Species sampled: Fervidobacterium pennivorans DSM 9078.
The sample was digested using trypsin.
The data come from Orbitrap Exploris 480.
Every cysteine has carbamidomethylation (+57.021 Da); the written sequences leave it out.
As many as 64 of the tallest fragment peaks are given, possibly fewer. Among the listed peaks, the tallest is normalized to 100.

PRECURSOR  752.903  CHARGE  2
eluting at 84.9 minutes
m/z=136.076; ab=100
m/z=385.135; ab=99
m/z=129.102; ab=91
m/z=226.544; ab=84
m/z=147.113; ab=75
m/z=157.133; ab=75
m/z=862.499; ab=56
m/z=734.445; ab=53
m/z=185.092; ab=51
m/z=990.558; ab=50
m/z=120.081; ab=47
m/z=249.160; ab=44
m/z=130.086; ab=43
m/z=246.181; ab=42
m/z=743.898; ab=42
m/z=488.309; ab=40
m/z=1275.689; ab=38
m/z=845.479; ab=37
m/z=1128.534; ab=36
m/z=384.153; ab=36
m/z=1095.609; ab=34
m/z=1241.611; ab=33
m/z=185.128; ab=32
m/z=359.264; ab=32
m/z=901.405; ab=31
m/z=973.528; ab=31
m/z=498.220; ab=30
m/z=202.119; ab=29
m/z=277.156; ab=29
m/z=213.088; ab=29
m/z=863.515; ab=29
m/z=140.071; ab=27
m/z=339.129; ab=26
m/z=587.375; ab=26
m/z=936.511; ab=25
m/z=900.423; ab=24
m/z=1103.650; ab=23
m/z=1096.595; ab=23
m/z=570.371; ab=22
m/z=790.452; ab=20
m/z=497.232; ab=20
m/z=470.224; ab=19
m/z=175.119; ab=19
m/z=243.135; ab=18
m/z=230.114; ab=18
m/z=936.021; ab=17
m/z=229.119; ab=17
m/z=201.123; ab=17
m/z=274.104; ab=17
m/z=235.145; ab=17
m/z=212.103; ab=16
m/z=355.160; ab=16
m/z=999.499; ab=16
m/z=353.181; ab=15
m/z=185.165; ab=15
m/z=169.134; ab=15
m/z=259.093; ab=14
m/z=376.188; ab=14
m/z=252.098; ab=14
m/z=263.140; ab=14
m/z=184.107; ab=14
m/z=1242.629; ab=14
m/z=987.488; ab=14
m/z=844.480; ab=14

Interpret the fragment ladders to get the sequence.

Precursor m/z 752.903, charge 2+, neutral mass 1503.791 Da.

Start at 19.018 (water plus a proton) and follow the y series from the C-terminus:
y1 147.113: +128.095 = K
y2 246.181: +99.068 = V
y3 359.264: +113.083 = L/I
y4 488.309: +129.045 = E
y5 587.375: +99.066 = V
y6 734.445: +147.070 = F
y7 862.499: +128.054 = Q
y8 990.558: +128.059 = Q
y9 1103.650: +113.092 = L/I
y11 1275.689: +172.039 = a gap that could be D + G
The last y ion falls 229.11 short of MH+, which corresponds to a gap that could be Q + T

So far the sequence reads <229.11><172.039>LQQFVELVK, with masses in place of the unread parts. L is written for L/I.

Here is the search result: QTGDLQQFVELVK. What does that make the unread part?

229.11 Da is QT, whose residues add up to 229.106.
172.039 Da is GD, whose residues add up to 172.048.
Whole peptide: calculated 1503.793 Da, measured 1503.791.

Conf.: 99%
Annotated peaks:
mz,ion
120.081,imm(F)
129.102,y1-H2O
130.086,y1-NH3
147.113,y1
201.123,internal-DL-CO
202.119,a2
212.103,b2-H2O
213.088,b2-NH3
229.119,internal-DL
230.114,b2
243.135,internal-EL
246.181,y2
274.104,internal-TGD
359.264,y3
376.188,internal-FVE
384.153,b4-H2O
385.135,b4-NH3
488.309,y4
497.232,b5-H2O
498.220,b5-NH3
587.375,y5
734.445,y6
743.898,precursor-H2O++
844.480,y7-H2O
845.479,y7-NH3
862.499,y7
900.423,b8-H2O
901.405,b8-NH3
973.528,y8-NH3
990.558,y8
999.499,b9-H2O
1103.650,y9
1128.534,b10-H2O
1241.611,b11-H2O
1275.689,y11